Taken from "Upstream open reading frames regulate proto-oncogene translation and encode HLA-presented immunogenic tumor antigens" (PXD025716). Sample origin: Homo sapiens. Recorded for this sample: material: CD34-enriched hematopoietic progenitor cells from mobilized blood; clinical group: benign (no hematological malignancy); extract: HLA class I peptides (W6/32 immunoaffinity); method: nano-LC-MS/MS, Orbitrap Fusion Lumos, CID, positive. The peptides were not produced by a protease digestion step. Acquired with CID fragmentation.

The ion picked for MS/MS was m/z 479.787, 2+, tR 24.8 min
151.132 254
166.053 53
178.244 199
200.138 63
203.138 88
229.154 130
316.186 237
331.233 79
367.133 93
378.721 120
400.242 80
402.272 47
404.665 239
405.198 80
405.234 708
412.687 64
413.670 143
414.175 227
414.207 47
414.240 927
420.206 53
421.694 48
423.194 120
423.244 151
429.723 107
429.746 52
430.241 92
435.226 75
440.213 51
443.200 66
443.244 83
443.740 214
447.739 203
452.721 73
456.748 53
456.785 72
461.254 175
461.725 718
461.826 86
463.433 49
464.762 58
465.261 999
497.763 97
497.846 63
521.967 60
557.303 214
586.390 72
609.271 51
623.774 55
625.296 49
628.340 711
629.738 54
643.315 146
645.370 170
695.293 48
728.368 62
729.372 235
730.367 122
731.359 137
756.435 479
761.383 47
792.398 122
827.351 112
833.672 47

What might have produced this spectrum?
TRDALAKAL, near certain

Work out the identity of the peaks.
203.14 y2, 331.23 y3, 402.27 y4, 586.39 y6, 557.30 b5, 628.34 b6, 756.44 b7, 378.72 b7^2+, 414.24 b8^2+, 405.23 b8-H2O^2+

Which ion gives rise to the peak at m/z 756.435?
The peak at m/z 756.435 belongs to b7, i.e. the first 7 residues (TRDALAK), charge 1+.

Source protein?
Unconventional myosin-Ie (MYO1E, Q12965), residues 351 to 359.

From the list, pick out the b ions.
b5, b6, b7 and b8.

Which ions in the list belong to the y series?
y2, y3, y4 and y6.